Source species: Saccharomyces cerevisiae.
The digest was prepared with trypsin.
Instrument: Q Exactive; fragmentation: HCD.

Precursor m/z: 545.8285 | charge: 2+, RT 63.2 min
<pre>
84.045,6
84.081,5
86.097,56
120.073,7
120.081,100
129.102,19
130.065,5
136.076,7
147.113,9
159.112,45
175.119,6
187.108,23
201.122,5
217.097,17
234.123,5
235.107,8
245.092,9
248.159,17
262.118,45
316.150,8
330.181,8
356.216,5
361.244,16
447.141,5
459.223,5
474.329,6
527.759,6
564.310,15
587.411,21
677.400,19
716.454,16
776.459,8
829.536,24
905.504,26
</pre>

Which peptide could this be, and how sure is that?
FNLELIITK (0.99)

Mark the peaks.
imm F 120.081; imm L/I 86.097; b(2) 262.118; y(7) 829.536; y(5) 587.411; y(1)-H2O 129.102; y(2) 248.159; y(6) 716.454; y(3) 361.244; y(1) 147.113; b(2)-NH3 245.092; imm E-H2O 84.045; y(4) 474.329; int(LEL) 356.216; a(2) 234.123; imm K-NH3 84.081
Likely also present: SVEVLEFLR (2+, m/z 546.31): y(1) 175.119; b(2) 187.108; b(3) 316.150; y(4) 564.310; y(5) 677.400; y(7) 905.504